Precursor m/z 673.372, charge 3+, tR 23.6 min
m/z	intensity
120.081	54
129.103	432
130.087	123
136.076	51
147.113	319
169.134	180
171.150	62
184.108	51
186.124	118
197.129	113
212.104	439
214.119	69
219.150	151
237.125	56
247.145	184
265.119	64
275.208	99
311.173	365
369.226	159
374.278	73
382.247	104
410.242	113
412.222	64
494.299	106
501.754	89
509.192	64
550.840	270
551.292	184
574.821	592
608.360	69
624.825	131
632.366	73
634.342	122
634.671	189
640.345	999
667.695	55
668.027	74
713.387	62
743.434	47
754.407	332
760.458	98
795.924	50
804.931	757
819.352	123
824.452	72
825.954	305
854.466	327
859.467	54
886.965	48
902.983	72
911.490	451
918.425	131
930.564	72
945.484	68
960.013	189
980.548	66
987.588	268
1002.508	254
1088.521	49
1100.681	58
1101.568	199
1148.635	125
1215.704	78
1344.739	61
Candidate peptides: {"VPNVTYEDIGGLKEEVKK": 0.99}
Modified residues: none; Formula: C90H148N22O30; Intensity explained: 70%; Cleavages seen: 15 of 17; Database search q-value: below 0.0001; Observed mass: 2017.094 Da
Annotated peaks:
129.103 y1-H2O
130.087 y1-NH3
136.076 immonium Y
147.113 y1
169.134 a2
184.108 internal PN-CO
186.124 internal NV-CO
197.129 b2
212.104 internal PN
214.119 internal NV
237.125 internal TY-CO
265.119 internal TY
275.208 y2
311.173 b3
374.278 y3
382.247 a4
410.242 b4
412.222 internal PNVT
494.299 y9++
509.192 internal TYED
550.840 y10++
608.360 y11++
632.366 y5
640.345 y17+++
667.695 p-NH3+++
668.027 p-NH3+++ iso1
743.434 y6-NH3
754.407 y13++
760.458 y6
795.924 y14-H2O++
804.931 y14++
854.466 y15++
902.983 y16-NH3++
911.490 y16++
918.425 b8
930.564 y8
960.013 y17++
987.588 y9
1088.521 b10
1100.681 y10
1215.704 y11
1344.739 y12

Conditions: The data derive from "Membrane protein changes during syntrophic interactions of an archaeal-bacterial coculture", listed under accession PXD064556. Species listed for the study: Nitratidesulfovibrio vulgaris str. Hildenborough and Methanococcus maripaludis S2. Digest: trypsin. Acquisition details: instrument Orbitrap Exploris 480, fragmentation HCD.